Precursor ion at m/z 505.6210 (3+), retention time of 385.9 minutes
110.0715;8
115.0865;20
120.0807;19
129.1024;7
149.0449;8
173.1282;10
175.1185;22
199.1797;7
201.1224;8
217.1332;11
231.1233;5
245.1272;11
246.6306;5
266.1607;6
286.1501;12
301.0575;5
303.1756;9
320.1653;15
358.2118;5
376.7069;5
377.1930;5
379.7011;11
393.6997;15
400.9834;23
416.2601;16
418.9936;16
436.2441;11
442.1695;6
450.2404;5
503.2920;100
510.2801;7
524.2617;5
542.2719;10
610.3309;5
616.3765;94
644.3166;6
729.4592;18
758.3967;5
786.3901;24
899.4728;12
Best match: KHEFPFIISLQR, near certain
Chemical formula: C72H111N19O17
Error: +0.4 ppm
Matched intensity: 75%
Backbone bonds with an ion: 9 of 11
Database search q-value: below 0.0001
Precursor neutral mass: 1513.841 Da
Matched peaks:
110.0715;8 = immonium H
115.0865;20 = ?
120.0807;19 = immonium F
129.1024;7 = ?
149.0449;8 = ?
173.1282;10 = internal-IS-CO
175.1185;22 = y1
199.1797;7 = ?
201.1224;8 = internal-IS
217.1332;11 = internal-FP-CO
231.1233;5 = ?
245.1272;11 = internal-FP
246.6306;5 = ?
266.1607;6 = b2
286.1501;12 = y2-NH3
301.0575;5 = ?
303.1756;9 = y2
320.1653;15 = b5++
358.2118;5 = internal-PFI
376.7069;5 = ?
377.1930;5 = b3-H2O
379.7011;11 = ?
393.6997;15 = b6++
400.9834;23 = ?
416.2601;16 = y3
418.9936;16 = ?
436.2441;11 = ?
442.1695;6 = ?
450.2404;5 = b7++
503.2920;100 = y4
510.2801;7 = ?
524.2617;5 = b4-H2O
542.2719;10 = b4
610.3309;5 = ?
616.3765;94 = y5
644.3166;6 = ?
729.4592;18 = y6
758.3967;5 = a6
786.3901;24 = b6
899.4728;12 = b7

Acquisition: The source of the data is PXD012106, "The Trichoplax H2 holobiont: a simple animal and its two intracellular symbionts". This sample is of Trichoplax sp. H2 origin. Recorded for this sample: material: whole animals. Peptides were generated by digestion with trypsin. Recorded with HCD fragmentation (instrument: Q Exactive).